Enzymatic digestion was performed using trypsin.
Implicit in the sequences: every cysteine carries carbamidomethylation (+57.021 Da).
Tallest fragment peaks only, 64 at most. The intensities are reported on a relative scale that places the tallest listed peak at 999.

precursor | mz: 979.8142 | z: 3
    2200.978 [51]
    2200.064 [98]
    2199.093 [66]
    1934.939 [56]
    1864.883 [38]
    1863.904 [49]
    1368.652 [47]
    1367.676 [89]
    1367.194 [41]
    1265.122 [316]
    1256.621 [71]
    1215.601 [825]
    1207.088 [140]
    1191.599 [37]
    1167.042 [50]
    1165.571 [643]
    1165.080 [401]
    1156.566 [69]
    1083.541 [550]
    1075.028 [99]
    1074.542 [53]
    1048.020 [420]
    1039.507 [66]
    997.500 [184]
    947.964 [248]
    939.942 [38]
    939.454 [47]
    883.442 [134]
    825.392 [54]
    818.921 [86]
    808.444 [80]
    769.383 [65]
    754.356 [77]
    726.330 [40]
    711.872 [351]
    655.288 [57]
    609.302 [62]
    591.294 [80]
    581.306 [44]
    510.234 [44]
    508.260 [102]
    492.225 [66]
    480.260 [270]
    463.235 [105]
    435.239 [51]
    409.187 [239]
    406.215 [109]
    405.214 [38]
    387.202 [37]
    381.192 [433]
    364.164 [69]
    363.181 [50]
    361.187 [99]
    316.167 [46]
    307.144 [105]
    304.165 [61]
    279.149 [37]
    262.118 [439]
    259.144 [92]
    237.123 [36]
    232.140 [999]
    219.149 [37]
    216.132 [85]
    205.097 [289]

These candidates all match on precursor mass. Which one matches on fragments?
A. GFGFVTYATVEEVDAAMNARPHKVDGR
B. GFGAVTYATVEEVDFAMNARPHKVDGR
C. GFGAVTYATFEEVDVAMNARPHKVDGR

Option A, GFGFVTYATVEEVDAAMNARPHKVDGR. Matches (b and y ions) = 18 for A, 5 for B and 5 for C.

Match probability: 99%
Peak identities: 205.097: b2 | 232.140: y2 | 262.118: b3 | 304.165: int. GFV | 381.192: a4 | 405.214: int. GFVT | 409.187: b4 | 480.260: a5 | 508.260: b5 | 581.306: a6 | 591.294: b6-18 | 609.302: b6 | 711.872: y13^2 | 754.356: b7-18 | 769.383: y14^2 | 808.444: y7 | 818.921: y15^2 | 825.392: b8-18 | 883.442: y16^2 | 939.454: y17-17^2 | 947.964: y17^2 | 997.500: y18^2 | 1039.507: y19-17^2 | 1048.020: y19^2 | 1074.542: y20-18^2 | 1075.028: y20-17^2 | 1083.541: y20^2 | 1156.566: y21-17^2 | 1165.080: y21^2 | 1207.088: y22-17^2 | 1215.601: y22^2 | 1256.621: y23-17^2 | 1265.122: y23^2